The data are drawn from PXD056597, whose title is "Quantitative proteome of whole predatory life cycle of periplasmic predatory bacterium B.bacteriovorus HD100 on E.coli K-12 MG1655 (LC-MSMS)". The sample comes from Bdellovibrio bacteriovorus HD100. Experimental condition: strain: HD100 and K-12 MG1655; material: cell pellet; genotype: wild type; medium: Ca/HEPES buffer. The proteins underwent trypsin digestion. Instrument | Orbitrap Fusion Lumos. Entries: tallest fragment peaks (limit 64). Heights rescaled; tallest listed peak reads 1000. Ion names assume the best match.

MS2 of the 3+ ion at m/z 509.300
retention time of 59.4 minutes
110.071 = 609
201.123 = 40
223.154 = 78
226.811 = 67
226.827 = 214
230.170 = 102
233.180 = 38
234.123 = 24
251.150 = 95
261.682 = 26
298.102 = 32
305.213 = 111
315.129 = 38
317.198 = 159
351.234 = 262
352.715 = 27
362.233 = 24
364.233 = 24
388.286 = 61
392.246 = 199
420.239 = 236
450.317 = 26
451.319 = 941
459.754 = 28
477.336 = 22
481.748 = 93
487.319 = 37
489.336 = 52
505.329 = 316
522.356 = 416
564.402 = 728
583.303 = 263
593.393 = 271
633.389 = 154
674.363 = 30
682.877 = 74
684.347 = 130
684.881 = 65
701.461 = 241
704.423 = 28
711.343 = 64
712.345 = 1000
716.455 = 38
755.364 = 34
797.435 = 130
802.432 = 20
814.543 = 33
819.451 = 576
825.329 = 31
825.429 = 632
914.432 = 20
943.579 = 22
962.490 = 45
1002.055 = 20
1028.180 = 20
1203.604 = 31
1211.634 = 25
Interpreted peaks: 110.07: imm(H); 223.15: int. IH-CO; 251.15: int. IH; 305.21: intact tag; 351.23: y3++; 364.23: int. IHL; 392.25: a1; 420.24: b1; 451.32: y1; 481.75: b5++; 564.40: y2; 583.30: b2; 684.35: a3; 701.46: y3; 712.35: b3; 797.44: a4; 814.54: y4; 825.43: b4; 943.58: y5; 962.49: b5
Interpretation: (+304.21)-DYEIHLK(+304.21)
Reliability: 0.99
Molecular formula: C58[13C]14H114N12[15N]4O19 | Calculated mass: 1524.8797 Da | Share of listed intensity explained: 64% | Backbone bonds with an ion: 6 of 6 | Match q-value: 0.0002 | Measured neutral mass: 1524.878 Da | Order not shown by the fragments: none
Likely interfering peptide: (+304.21)-SIQADIAAK(+304.21)/3 at m/z 508.98, with 505.33: b2; 522.36: y2; 593.39: y3; 633.39: b3; 704.42: b4; 819.45: b5